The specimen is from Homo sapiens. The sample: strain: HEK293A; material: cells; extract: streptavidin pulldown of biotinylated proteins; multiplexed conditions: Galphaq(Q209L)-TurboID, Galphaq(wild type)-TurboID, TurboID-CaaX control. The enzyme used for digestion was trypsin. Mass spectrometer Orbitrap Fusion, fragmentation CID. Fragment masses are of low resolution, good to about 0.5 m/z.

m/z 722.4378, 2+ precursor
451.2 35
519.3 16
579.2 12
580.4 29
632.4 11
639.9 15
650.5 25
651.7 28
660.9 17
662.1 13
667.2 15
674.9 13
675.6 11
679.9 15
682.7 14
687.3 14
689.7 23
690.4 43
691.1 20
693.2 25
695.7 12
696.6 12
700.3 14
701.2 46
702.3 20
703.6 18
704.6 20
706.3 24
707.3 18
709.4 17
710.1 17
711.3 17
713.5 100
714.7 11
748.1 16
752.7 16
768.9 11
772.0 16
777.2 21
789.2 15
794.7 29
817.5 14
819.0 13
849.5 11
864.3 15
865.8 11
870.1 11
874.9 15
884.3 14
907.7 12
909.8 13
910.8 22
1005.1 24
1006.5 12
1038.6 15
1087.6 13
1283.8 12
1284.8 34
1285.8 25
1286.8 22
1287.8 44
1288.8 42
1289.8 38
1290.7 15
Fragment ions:
451.2,y1
580.4,y2
794.7,y4
1038.6,y6
519.3,b2
650.5,b3
864.3,b5
632.4,b3-H2O
713.5,precursor-H2O^2+
Top hit: [TMTpro]-TLMTIEK[TMTpro] 98%
PTMs: a TMTpro tag on the N-terminus and a TMTpro tag on K7
Formula: C52[13C]14H116N10[15N]4O18S
Calculated mass: 1442.8664 Da
Matched intensity: 21%
Protein: RB1-inducible coiled-coil protein 1 (RB1CC1, Q8TDY2)
Protein's organism: Homo sapiens